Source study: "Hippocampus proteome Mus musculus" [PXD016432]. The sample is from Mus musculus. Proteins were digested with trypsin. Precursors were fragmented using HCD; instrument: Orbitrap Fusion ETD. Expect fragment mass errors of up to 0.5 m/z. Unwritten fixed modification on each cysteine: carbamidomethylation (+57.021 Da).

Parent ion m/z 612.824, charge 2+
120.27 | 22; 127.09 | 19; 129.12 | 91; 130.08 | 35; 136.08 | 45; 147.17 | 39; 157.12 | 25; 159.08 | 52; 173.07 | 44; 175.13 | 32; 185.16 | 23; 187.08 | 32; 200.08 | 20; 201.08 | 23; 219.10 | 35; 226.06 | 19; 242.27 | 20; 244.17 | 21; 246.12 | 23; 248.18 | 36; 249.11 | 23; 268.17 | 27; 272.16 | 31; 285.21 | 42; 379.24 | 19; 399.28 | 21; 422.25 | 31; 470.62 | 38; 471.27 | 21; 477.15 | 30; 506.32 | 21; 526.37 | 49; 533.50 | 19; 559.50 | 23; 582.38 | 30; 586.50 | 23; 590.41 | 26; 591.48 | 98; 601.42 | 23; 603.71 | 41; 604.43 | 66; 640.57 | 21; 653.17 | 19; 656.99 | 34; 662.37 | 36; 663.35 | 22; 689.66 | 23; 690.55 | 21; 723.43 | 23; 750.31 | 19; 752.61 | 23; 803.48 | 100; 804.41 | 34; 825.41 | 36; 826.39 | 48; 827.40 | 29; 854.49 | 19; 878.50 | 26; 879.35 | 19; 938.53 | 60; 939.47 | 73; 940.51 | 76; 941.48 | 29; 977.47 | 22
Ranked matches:
#1 (+43.01)-LQHPDMLVTK: 0.80
#2 something else: 0.20
Peak identities:
120.27 | 22 "?"; 127.09 | 19 "?"; 129.12 | 91 "a1"; 130.08 | 35 "?"; 136.08 | 45 "?"; 147.17 | 39 "y1"; 157.12 | 25 "b1"; 159.08 | 52 "?"; 173.07 | 44 "?"; 175.13 | 32 "?"; 185.16 | 23 "?"; 187.08 | 32 "?"; 200.08 | 20 "?"; 201.08 | 23 "?"; 219.10 | 35 "?"; 226.06 | 19 "?"; 242.27 | 20 "?"; 244.17 | 21 "?"; 246.12 | 23 "?"; 248.18 | 36 "y2"; 249.11 | 23 "?"; 268.17 | 27 "b2-17"; 272.16 | 31 "?"; 285.21 | 42 "b2"; 379.24 | 19 "?"; 399.28 | 21 "?"; 422.25 | 31 "b3"; 470.62 | 38 "?"; 471.27 | 21 "?"; 477.15 | 30 "?"; 506.32 | 21 "?"; 526.37 | 49 "?"; 533.50 | 19 "?"; 559.50 | 23 "?"; 582.38 | 30 "?"; 586.50 | 23 "?"; 590.41 | 26 "?"; 591.48 | 98 "y5"; 601.42 | 23 "?"; 603.71 | 41 "precursor-18^2"; 604.43 | 66 "?"; 640.57 | 21 "?"; 653.17 | 19 "?"; 656.99 | 34 "?"; 662.37 | 36 "?"; 663.35 | 22 "?"; 689.66 | 23 "?"; 690.55 | 21 "?"; 723.43 | 23 "?"; 750.31 | 19 "?"; 752.61 | 23 "?"; 803.48 | 100 "y7"; 804.41 | 34 "y7 iso1"; 825.41 | 36 "?"; 826.39 | 48 "?"; 827.40 | 29 "?"; 854.49 | 19 "?"; 878.50 | 26 "b7"; 879.35 | 19 "?"; 938.53 | 60 "?"; 939.47 | 73 "?"; 940.51 | 76 "y8"; 941.48 | 29 "y8 iso1"; 977.47 | 22 "b8"